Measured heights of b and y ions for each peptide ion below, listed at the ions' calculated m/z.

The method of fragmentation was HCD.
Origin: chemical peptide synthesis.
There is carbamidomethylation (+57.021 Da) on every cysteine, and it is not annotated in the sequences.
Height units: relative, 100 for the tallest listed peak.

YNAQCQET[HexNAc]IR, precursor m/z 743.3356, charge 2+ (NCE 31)
    175.1190:23 y1
    278.1135:100 b2
    288.2030:14 y2
    349.1506:44 b3
    477.2092:10 b4
    592.3301:8 y3
    637.2399:3 b5
    721.3727:10 y4
    765.2985:2 b6
    849.4312:18 y5
    894.3411:2 b7
    1009.4619:56 y6
    1137.5205:31 y7
    1208.5576:43 y8

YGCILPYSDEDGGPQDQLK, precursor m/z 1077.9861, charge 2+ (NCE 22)
    381.1227:15 b3
    388.2554:2 y3
    494.2068:22 b4
    607.2908:44 b5
    728.3937:2 y6
    774.8442:10 y14++
    831.3863:10 y15++
    842.4366:10 y8
    867.4069:5 b7
    957.4636:5 y9
    1069.4659:12 b9
    1086.5062:5 y10
    1201.5331:5 y11
    1288.5652:10 y12
    1451.6285:2 y13
    1548.6813:100 y14
    1661.7654:15 y15

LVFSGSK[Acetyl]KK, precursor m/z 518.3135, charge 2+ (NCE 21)
    147.1128:5 y1
    213.1598:46 b2
    360.2282:7 b3
    412.2372:100 y7++
    447.2602:2 b4
    461.7715:18 y8++
    589.3668:13 y5
    676.3988:27 y6
    823.4672:92 y7
    889.5142:2 b8
    922.5356:1 y8

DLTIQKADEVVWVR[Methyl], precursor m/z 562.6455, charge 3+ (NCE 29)
    189.1346:16 y1
    229.1183:39 b2
    237.6448:3 y3++
    287.1790:9 y4++
    288.2030:19 y2
    330.1660:17 b3
    443.2375:6 b8++
    474.2823:97 y3
    507.7588:4 b9++
    558.3140:21 y9++
    571.3086:1 b5
    573.3508:84 y4
    622.3433:23 y10++
    672.4191:19 y5
    678.8853:27 y11++
    729.4092:100 y12++
    770.4407:5 b7
    801.4617:11 y6
    885.4677:10 b8
    916.4887:16 y7
    987.5258:33 y8
    1014.5102:32 b9
    1113.5786:10 b10
    1115.6207:18 y9
    1243.6793:6 y10

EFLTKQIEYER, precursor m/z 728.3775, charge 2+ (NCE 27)
    175.1190:19 y1
    277.1183:64 b2
    304.1616:6 y2
    390.2024:17 b3
    467.2249:25 y3
    483.2562:21 y7++
    491.2500:15 b4
    533.7800:34 y8++
    590.3220:54 y9++
    596.2675:32 y4
    619.3450:3 b5
    663.8563:36 y10++
    709.3515:52 y5
    747.4036:12 b6
    837.4101:100 y6
    860.4876:6 b7
    965.5051:59 y7
    989.5302:5 b8
    1066.5527:75 y8
    1179.6368:23 y9
    1281.6361:3 b10